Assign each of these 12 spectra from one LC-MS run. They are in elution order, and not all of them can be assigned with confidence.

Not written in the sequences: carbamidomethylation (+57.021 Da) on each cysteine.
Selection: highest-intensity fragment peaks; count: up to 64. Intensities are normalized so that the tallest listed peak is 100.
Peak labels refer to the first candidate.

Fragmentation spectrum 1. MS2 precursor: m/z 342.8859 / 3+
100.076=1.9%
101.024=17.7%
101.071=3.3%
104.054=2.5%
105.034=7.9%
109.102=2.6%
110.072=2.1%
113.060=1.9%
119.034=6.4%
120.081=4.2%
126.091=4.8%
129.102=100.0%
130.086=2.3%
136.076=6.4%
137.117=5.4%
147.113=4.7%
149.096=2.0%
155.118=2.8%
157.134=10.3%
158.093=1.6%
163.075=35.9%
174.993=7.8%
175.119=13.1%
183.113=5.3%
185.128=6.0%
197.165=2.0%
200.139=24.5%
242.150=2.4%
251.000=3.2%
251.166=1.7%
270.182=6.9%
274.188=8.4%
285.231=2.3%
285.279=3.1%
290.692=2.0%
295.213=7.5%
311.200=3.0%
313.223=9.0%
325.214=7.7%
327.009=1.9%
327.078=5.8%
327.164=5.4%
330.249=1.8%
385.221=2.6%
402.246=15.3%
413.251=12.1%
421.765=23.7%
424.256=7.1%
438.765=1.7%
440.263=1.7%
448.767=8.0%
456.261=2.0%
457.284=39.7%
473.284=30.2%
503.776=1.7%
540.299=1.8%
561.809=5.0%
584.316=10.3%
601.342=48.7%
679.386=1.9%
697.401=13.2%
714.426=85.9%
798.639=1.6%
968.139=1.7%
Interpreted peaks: y6 at 714.426, y5 at 601.342, y8++ at 457.284, y4 at 473.284, int AK at 200.139, y7++ at 421.765, y3 at 402.246, y6-NH3 at 697.401, y1 at 175.119, y7-NH3++ at 413.251, y5-NH3 at 584.316, a2 at 157.134, b3 at 313.223, y2 at 274.188, y8-NH3++ at 448.767, b3-H2O at 295.213, b2 at 185.128, immonium Q at 101.071, y3-NH3 at 385.221, int LQ at 242.150, a3 at 285.231, y4-NH3 at 456.261, y1-NH3 at 158.093
Peptide call: LAKLQAQVR (0.99)

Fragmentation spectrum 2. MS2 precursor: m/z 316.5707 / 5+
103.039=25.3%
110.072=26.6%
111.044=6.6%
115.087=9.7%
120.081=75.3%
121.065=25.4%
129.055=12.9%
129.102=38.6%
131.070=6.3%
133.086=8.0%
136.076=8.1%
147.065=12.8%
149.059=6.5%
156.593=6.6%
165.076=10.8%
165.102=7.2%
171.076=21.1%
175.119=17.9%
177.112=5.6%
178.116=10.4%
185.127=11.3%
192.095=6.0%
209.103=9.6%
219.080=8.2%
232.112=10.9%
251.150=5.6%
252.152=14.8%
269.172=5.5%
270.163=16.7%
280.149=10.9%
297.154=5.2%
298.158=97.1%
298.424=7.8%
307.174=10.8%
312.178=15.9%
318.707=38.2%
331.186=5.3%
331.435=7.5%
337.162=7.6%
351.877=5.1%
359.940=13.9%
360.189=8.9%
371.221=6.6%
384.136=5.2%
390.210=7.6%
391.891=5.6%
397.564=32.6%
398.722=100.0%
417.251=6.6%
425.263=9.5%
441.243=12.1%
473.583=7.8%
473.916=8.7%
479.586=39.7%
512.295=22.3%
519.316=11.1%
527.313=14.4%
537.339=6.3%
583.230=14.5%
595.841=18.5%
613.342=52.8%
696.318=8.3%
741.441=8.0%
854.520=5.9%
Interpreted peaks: y5 at 613.342, y12+++ at 479.586, y10+++ at 397.564, immonium H at 110.072, y4 at 512.295, y10++ at 595.841, y1 at 175.119, y2 at 312.178, y9++ at 527.313, y11+++ at 441.243, y5++ at 307.174, a2 at 115.087, y3 at 425.263, y6 at 741.441, int HAQ at 337.162, y2++ at 156.593, y6++ at 371.221, y7 at 854.520, int N[Deamidated]MH at 384.136, y9+++ at 351.877
Peptide call: AAN[Deamidated]MHAQIKTSLHR (0.95)

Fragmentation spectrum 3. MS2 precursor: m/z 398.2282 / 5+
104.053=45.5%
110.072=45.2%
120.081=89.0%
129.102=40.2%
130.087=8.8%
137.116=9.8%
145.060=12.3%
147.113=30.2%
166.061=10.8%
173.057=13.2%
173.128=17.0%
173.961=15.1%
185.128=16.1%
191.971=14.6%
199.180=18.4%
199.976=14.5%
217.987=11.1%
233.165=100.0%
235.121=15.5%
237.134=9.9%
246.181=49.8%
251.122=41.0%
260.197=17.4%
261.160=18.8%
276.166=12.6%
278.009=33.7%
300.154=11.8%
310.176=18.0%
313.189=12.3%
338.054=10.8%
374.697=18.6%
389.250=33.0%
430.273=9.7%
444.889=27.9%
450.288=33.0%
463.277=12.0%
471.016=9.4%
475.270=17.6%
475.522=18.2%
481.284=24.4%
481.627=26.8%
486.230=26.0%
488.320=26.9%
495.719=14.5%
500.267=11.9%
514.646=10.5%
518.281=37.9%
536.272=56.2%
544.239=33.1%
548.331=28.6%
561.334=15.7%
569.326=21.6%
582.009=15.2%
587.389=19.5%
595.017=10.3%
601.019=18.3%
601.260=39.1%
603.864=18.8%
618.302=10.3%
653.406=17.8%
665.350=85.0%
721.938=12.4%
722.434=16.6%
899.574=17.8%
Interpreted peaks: b11-NH3++ at 536.272, immonium H at 110.072, y3 at 389.250, y8++ at 450.288, y15+++ at 548.331, y4 at 488.320, y13+++ at 481.627, y5 at 587.389, y11++ at 603.864, y17+++ at 601.019, y8 at 899.574, y12++ at 653.406, y13++ 13C at 722.434, y16+++ at 582.009, y2 at 276.166, y13++ at 721.938, int PSK at 313.189, y14+++ at 514.646
Peptide call: AN[Deamidated]GTTVHVGIHPSKVVITR (0.99)

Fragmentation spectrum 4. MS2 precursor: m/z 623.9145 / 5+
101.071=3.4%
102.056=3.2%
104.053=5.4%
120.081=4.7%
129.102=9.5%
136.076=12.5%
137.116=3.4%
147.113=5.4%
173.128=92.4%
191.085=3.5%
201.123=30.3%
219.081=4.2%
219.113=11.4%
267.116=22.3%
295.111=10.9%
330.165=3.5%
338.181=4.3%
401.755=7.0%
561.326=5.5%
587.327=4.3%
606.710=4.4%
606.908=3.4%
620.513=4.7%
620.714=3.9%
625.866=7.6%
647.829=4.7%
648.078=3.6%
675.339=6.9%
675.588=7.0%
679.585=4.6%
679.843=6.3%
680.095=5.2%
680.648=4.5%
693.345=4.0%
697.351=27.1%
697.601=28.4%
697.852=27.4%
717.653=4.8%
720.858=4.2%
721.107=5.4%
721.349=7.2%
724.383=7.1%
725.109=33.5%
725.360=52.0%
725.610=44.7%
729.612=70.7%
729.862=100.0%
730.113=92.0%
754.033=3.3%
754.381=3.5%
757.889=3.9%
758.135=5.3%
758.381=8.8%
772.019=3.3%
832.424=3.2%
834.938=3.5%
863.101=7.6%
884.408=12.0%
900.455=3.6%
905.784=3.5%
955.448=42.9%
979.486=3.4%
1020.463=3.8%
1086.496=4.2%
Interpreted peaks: a2 at 173.128, b16-NH3++ at 955.448, b2 at 201.123, immonium Y at 136.076, y1-H2O at 129.102, y21+++ at 863.101, y7++ at 401.755, y5 at 561.326, y1 at 147.113, prec-NH3^5 at 620.513, prec-NH3^5 13C at 620.714, b3 at 330.165, y22+++ at 905.784, immonium Q at 101.071, b19+++ at 772.019, immonium E at 102.056
Peptide call: SLEAQAEKYSQKEDRYEEEIKVLSDK (0.90)

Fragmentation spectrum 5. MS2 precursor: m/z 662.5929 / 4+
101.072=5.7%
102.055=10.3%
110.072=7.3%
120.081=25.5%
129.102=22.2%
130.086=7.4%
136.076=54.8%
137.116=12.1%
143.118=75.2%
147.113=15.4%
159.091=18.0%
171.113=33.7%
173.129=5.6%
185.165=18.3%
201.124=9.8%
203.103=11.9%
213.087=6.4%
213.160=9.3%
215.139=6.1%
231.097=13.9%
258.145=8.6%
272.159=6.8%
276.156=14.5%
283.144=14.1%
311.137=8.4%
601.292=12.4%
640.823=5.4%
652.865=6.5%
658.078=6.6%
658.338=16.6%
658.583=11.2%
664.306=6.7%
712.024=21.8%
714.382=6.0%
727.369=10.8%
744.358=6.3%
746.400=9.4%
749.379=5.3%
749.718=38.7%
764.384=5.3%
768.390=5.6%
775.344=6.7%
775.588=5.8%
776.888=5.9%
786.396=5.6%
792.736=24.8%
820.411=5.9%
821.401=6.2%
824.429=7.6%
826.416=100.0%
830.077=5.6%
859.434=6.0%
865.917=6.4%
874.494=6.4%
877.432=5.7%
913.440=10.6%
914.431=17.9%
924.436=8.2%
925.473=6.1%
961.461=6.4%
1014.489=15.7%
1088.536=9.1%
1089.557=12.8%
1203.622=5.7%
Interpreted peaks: y21+++ at 826.416, a2 at 143.118, immonium Y at 136.076, y19+++ at 749.718, b2 at 171.113, y20+++ at 792.736, y1-H2O at 129.102, y18+++ at 712.024, immonium W at 159.091, prec-NH3++++ at 658.338, y1 at 147.113, y2 at 276.156, int TE at 231.097, y3++ at 203.103, prec-NH3++++ 13C at 658.583, immonium E at 102.055, int VT at 201.124, y6 at 746.400, y2-H2O at 258.145, y1-NH3 at 130.086, b3 at 272.159, int TE-H2O at 213.087, y7 at 874.494, y22+++ at 859.434, y12++ at 776.888, immonium Q at 101.072, y10 at 1203.622, int VT-CO at 173.129
Peptide call: AVTELGRPAAEYWNSQKDILEEK (0.99)

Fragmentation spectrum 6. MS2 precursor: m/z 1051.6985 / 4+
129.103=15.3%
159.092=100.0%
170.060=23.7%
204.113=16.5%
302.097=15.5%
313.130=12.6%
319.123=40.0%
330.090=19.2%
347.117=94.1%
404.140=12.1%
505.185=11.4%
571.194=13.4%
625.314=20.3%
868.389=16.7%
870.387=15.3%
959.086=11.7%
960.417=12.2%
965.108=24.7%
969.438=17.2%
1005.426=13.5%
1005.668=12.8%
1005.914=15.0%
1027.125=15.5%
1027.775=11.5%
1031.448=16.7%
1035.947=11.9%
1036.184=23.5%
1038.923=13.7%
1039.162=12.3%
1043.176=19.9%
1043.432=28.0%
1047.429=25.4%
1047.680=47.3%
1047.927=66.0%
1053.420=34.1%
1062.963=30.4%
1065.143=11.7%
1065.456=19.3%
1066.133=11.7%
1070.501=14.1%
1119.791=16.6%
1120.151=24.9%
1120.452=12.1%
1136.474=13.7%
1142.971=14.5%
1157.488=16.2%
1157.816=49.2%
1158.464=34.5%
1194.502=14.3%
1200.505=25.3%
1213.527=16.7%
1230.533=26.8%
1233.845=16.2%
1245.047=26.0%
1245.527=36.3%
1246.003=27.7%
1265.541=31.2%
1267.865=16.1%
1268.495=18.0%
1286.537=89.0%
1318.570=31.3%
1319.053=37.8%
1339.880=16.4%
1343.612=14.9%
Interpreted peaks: immonium W at 159.092, b2 at 347.117, y33+++ at 1286.537, prec-NH3++++ 13C2 at 1047.927, y29+++ 13C at 1157.816, prec-NH3++++ 13C at 1047.680, a2 at 319.123, y22++ at 1318.570, y18++ at 1062.963, y10 at 1230.533, prec-NH3++++ at 1047.429, y5 at 625.314, y8 at 969.438, y7 at 868.389, y34+++ at 1339.880, y31+++ at 1233.845, y29+++ at 1157.488, int DAD at 302.097, y17-NH3++ at 1005.914, y11 at 1343.612, y19++ at 1142.971, y9 at 1070.501, y17-H2O++ at 1005.426, b16++ at 960.417, b3 at 404.140, b4 at 505.185
Peptide call: WCGTTQNYDADQKFGFCPM[Oxidation]AAHEEICTTNEGVMYR (0.90)

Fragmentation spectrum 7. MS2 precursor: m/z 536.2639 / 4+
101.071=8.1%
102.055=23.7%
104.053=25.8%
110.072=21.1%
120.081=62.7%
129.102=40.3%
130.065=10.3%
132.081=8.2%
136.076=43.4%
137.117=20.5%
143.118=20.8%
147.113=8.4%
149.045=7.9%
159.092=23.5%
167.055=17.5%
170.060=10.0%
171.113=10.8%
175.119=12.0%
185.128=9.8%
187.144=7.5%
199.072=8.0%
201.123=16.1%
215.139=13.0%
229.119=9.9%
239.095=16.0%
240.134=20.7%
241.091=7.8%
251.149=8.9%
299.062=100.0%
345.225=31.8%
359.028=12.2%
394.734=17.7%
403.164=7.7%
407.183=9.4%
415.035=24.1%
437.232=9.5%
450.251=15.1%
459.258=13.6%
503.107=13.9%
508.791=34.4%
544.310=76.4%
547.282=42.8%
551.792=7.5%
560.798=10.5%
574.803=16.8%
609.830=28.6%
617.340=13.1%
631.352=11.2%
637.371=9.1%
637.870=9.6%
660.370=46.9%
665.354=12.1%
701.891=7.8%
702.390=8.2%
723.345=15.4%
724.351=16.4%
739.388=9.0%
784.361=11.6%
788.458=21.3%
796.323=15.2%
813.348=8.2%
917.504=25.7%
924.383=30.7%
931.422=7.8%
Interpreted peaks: y10++ at 544.310, y6 at 660.370, y5 at 547.282, y9++ at 508.791, y3 at 345.225, b7 at 924.383, y11++ at 609.830, immonium M at 104.053, y8 at 917.504, immonium E at 102.055, immonium W at 159.092, y7 at 788.458, immonium H at 110.072, int AV-CO at 143.118, y7++ at 394.734, int LS at 201.123, b6 at 796.323, y8-H2O++ at 450.251, y8++ at 459.258, y12-NH3++ at 665.354, y1 at 175.119, int AV at 171.113, int VE at 229.119, b3 at 437.232, int LH at 251.149, immonium Q at 101.071
Peptide call: WLHN[Deamidated]EDQMAVEKLSDGIR (0.90); alternatively WLHNEDQ[Deamidated]MAVEKLSDGIR (0.05)
The fragments leave the site open.

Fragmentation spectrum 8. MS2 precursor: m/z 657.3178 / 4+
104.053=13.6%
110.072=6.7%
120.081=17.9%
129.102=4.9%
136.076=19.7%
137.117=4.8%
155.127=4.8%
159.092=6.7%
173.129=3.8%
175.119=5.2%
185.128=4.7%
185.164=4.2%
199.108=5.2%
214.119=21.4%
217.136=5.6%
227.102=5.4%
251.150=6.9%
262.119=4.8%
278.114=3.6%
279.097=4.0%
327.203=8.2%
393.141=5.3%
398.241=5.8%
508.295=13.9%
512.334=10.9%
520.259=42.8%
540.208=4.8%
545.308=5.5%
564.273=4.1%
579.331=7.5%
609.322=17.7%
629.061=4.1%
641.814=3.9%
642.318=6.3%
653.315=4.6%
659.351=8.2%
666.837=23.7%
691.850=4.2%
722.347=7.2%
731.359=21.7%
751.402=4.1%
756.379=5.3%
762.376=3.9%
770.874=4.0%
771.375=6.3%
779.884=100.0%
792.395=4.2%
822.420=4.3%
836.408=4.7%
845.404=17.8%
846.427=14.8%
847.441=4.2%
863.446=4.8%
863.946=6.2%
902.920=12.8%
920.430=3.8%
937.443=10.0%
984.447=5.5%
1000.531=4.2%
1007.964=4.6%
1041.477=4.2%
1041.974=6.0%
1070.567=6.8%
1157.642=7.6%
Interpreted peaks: y13++ at 779.884, y13+++ at 520.259, y11++ at 666.837, y12++ at 731.359, b2 at 214.119, immonium Y at 136.076, immonium F at 120.081, y14++ at 845.404, y10++ at 609.322, y8++ at 508.295, immonium M at 104.053, y15++ at 902.920, b8 at 937.443, b6 at 659.351, b3 at 327.203, y12-H2O++ at 722.347, int LH at 251.150, immonium H at 110.072, y13-NH3++ at 771.375, y17++ 13C at 1041.974, b4 at 398.241, b5 at 545.308, y16++ at 984.447, int PE at 227.102, int NYD at 393.141, int PE-CO at 199.108, y1 at 175.119, int FNYD at 540.208, int FN at 262.119, int IA at 185.128, b7 at 822.420, y17++ at 1041.477, int YD at 279.097, y13-H2O++ at 770.874, int NY at 278.114
Peptide call: VNIAFNYDMPEDSDTYLHRVAR (0.99)

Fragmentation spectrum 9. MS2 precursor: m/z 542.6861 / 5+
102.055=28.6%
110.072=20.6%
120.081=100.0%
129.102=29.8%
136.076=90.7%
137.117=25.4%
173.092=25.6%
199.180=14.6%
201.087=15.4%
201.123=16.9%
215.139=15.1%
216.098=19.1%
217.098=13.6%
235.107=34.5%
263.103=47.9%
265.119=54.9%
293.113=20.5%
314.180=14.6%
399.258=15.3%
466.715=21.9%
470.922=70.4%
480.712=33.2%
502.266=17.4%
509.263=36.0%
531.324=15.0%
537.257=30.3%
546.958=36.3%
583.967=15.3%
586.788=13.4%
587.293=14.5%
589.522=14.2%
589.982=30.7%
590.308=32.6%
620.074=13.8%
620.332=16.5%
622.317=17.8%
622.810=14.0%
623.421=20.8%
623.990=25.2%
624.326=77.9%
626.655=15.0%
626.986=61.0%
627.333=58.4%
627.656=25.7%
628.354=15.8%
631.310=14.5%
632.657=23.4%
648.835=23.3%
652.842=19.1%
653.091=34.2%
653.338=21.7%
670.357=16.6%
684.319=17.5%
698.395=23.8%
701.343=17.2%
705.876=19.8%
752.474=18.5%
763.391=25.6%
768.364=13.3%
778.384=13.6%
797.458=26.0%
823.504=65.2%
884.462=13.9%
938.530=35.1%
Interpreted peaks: immonium F at 120.081, immonium Y at 136.076, y11+++ at 470.922, y13+++ at 546.958, y12+++ at 509.263, immonium E at 102.055, y12++ at 763.391, y15+++ at 632.657, y11++ at 705.876, b2 at 216.098, b6-NH3 at 684.319, b6 at 701.343, y16+++ at 670.357, y4 at 531.324, y14++ at 884.462
Peptide call: TNEKVELQELN[Deamidated]DRFANYIEKVR (0.80); alternatively TNEKVELQELNDRFAN[Deamidated]YIEKVR (0.05)
The fragments leave the site open.

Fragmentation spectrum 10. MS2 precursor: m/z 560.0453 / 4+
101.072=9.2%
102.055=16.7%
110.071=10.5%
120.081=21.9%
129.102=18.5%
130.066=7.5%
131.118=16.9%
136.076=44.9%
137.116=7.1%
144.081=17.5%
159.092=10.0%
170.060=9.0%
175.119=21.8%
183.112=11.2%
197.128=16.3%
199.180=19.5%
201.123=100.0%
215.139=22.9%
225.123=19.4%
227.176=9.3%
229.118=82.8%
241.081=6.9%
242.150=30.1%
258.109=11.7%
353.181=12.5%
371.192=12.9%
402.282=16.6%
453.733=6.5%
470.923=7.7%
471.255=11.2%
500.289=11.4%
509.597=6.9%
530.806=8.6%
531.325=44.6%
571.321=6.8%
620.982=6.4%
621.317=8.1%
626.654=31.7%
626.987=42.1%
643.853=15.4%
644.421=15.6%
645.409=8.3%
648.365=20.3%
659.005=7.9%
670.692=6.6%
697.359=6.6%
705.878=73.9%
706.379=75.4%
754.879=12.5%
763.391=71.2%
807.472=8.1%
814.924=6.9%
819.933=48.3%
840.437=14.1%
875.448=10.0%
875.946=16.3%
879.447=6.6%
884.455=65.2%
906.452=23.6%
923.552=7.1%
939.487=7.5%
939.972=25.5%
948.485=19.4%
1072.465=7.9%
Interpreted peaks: a2 at 201.123, b2 at 229.118, y11++ 13C at 706.379, y11++ at 705.878, y12++ at 763.391, y14++ at 884.455, y13++ at 819.933, immonium Y at 136.076, y4 at 531.325, int LQ at 242.150, y15-NH3++ at 939.972, immonium F at 120.081, y1 at 175.119, y10++ at 648.365, y15++ at 948.485, immonium E at 102.055, y3 at 402.282, y14-NH3++ at 875.946, int ELQ at 371.192, y12-NH3++ at 754.879, int ELQ-H2O at 353.181, int QE at 258.109, y11+++ 13C at 471.255, y14-H2O++ at 875.448, immonium Q at 101.072, y6 at 807.472, y11+++ at 470.923, y15-H2O++ at 939.487, y11-NH3++ at 697.359
Peptide call: VELQELN[Deamidated]DRFANYIEKVR (0.98)

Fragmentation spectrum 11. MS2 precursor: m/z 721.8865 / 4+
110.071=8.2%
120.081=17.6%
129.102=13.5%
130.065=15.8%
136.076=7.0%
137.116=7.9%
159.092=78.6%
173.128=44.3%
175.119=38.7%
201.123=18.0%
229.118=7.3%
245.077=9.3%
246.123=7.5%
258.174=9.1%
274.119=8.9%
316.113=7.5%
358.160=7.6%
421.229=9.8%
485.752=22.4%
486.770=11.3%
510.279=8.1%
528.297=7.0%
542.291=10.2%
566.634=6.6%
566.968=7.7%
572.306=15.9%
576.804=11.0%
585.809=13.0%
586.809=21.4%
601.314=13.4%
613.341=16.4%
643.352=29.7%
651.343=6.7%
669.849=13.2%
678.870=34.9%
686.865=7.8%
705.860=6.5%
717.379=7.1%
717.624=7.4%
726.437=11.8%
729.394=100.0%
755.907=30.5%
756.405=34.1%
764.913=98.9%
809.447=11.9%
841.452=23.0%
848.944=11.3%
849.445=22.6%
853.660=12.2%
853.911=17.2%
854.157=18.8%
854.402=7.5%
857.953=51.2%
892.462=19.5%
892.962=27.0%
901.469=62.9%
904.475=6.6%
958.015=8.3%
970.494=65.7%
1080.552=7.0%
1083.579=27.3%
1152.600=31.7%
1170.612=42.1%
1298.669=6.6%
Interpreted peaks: y13++ at 729.394, y14++ at 764.913, immonium W at 159.092, b8 at 970.494, y16++ at 901.469, y15++ at 857.953, a2 at 173.128, b10 at 1170.612, y1 at 175.119, y12++ at 678.870, y14-NH3++ at 756.405, b10-H2O at 1152.600, y14-H2O++ at 755.907, y11++ at 643.352, b9 at 1083.579, y16-NH3++ at 892.962, b7 at 841.452, y15-NH3++ at 849.445, b8++ at 485.752, y10++ at 586.809, b16++ at 892.462, b2 at 201.123, b5 at 613.341, y15+++ at 572.306, y16+++ at 601.314, b11-H2O++ at 669.849, b10++ at 585.809, y8++ at 486.770, y15-H2O++ at 848.944, b10-H2O++ at 576.804, b9++ at 542.291, b7++ at 421.229, int DE at 245.077, y4++ at 258.174, int SW at 274.119, y17++ at 958.015, y14+++ at 510.279, int LDE at 358.160, int EGE at 316.113, int SW-CO at 246.123, prec-NH3++++ at 717.624, int LD at 229.118, prec-H2O++++ at 717.379, b12-NH3++ at 705.860
Peptide call: SLRQQLDELSWATALAEGERDALRR (0.99)

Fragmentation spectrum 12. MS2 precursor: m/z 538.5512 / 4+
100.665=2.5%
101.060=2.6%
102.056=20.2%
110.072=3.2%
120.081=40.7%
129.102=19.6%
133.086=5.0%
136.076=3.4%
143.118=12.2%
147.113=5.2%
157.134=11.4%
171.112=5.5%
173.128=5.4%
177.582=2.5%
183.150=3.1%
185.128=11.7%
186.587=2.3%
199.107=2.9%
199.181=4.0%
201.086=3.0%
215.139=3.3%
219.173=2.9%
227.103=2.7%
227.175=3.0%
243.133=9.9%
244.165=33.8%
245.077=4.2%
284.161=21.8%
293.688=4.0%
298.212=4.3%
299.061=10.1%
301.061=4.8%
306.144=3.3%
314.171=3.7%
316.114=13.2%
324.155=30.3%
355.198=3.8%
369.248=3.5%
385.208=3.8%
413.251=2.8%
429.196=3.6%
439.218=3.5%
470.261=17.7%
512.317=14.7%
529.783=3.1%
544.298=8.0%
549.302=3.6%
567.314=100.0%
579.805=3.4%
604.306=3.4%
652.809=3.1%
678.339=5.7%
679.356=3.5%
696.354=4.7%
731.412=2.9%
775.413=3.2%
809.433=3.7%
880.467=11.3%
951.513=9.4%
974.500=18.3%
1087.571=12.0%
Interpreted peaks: y5 at 567.314, immonium F at 120.081, y2 at 244.165, int EPP at 324.155, y5++ at 284.161, immonium E at 102.056, y1-H2O at 129.102, b9 at 974.500, y4 at 470.261, b5 at 512.317, int DEA at 316.114, a2 at 143.118, b10 at 1087.571, int AI at 185.128, int AI-CO at 157.134, y8 at 880.467, int LE at 243.133, y9 at 951.513, b10++ at 544.298, y6-H2O at 678.339, b2 at 171.112, y1 at 147.113, y6 at 696.354, int AIL at 298.212, int DE at 245.077, int IL-CO at 199.181, y3-H2O at 355.198, int AALE at 385.208, y7 at 809.433, int EAI at 314.171, y5-H2O at 549.302, int DEAI at 429.196, int AILA at 369.248, int LE-CO at 215.139, int EPP-H2O at 306.144, int IL at 227.175, int EA at 201.086, int EP-CO at 199.107, b4 at 413.251, int EP at 227.103
Peptide call: GLKNVFDEAILAALEPPEPK (0.99)

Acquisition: The sample originates from Homo sapiens. Protein cleavage by trypsin. Precursors were fragmented using HCD.